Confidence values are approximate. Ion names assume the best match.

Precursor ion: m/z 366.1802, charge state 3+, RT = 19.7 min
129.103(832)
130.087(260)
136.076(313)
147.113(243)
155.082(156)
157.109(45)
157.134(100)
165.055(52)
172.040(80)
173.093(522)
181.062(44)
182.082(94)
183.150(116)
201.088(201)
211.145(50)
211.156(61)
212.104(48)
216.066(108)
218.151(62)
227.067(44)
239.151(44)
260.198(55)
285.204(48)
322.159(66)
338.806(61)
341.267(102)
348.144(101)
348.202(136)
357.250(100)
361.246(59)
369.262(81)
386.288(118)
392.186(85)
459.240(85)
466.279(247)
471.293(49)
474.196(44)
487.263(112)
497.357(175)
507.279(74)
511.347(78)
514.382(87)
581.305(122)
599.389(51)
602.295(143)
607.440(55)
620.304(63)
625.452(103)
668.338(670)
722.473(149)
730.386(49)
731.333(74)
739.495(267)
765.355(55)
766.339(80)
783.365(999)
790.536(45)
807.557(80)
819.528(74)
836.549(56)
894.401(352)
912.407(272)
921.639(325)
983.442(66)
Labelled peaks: 182.082 (y1+) | 466.279 (y3+) | 581.305 (y4+) | 668.338 (y5+) | 783.365 (y6+) | 392.186 (y6++) | 912.407 (y7+) | 983.442 (y8+) | 765.355 (y6-H2O+) | 766.339 (y6-NH3+) | 894.401 (y7-H2O+) | 157.134 (a2+) | 474.196 (int. DSDR) | 487.263 (int. SDRK) | 136.076 (Imm-Y)
Peptide call: IAEDSDRKY (very high)
PTMs: none
Elemental formula: C46H73N13O18
Share of listed intensity explained: 38%
Observed mass: 1095.519 Da
Residues the ladder does not order: R7-K8
Probably co-isolated: RVLKKNPLK (3+, m/z 365.92): 147.113 (y1+) | 260.198 (y2+) | 357.250 (y3+) | 369.262 (b3+) | 471.293 (y4+) | 497.357 (b4+) | 599.389 (y5+) | 625.452 (b5+) | 739.495 (b6+) | 836.549 (b7+)

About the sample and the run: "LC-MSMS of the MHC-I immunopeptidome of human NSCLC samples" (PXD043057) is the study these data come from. Material from Homo sapiens was analysed. The sample: material: lung tumor tissue; clinical group: non-small cell lung carcinoma; extract: MHC class I immunoprecipitation (W6/32), eluted peptides. The peptides were not produced by a protease digestion step. Acquisition was done on orbitrap.